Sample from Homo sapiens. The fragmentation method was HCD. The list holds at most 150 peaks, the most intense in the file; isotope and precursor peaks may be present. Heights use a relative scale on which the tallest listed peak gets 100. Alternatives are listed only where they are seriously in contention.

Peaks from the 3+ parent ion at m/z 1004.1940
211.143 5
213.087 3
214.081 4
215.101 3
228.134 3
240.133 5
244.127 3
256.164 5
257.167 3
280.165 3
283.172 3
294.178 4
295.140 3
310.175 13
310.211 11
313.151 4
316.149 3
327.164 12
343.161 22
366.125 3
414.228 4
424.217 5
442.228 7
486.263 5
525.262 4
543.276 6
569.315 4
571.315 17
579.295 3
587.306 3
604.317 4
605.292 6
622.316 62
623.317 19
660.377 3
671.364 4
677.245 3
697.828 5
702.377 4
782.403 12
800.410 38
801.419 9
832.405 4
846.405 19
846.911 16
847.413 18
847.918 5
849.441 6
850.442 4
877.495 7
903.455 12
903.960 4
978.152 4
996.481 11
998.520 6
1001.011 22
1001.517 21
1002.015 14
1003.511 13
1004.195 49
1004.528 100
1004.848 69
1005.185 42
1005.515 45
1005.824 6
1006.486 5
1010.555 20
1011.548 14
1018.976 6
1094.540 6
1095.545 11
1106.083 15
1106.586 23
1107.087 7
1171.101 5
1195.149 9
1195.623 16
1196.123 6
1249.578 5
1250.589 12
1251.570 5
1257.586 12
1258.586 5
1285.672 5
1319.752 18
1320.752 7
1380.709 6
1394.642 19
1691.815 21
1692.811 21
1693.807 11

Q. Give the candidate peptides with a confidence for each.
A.
1) AGVDVTKEPIPVLPTVHYNMGGIPTNYK: 0.99

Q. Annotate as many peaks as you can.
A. 310.175 y2, 424.217 y3, 525.262 y4, 622.316 y5, 849.441 y8, 1094.540 y10, 1257.586 y11, 1394.642 y12, 697.828 y12++, 1691.815 y15, 846.405 y15++, 1001.011 y18++, 1106.083 y20++, 228.134 b3, 343.161 b4, 442.228 b5, 543.276 b6, 671.364 b7, 800.410 b8, 1010.555 b10, 1319.752 b13, 660.377 b13++, 877.495 b17++, 605.292 y5-NH3, 832.405 y8-NH3, 782.403 b8-H2O, 1285.672 b25-NH3++, 998.520 precursor-NH3+++, 1004.195 precursor+++, 211.143 internal-PI, 215.101 internal-VD, 295.140 internal-PTN-H2O, 310.211 internal-IPV, 313.151 internal-PTN, 316.149 internal-DVT, 623.317 y5 M+1, 801.419 b8 M+1, 846.911 y15++ M+1, 847.413 y15++ M+2, 847.918 y15++ M+3, 850.442 y8 M+1, 1001.517 y18++ M+1, 1002.015 y18++ M+2, 1004.528 precursor+++ M+1, 1106.586 y20++ M+1, 1107.087 y20++ M+2, 1258.586 y11 M+1, 1320.752 b13 M+1, 1692.811 y15 M+1, 1693.807 y15 M+2

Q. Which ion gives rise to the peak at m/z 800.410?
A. The ion at m/z 800.410 is b8, corresponding to the first 8 residues (AGVDVTKE), charge 1+.

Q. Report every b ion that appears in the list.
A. b3, b4, b5, b6, b7, b8, b10, b13 and b17.

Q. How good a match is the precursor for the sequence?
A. The m/z should be 1004.1951 in theory, so the error is -1.1 ppm.

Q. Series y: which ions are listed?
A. y2, y3, y4, y5, y8, y10, y11, y12, y15, y18 and y20.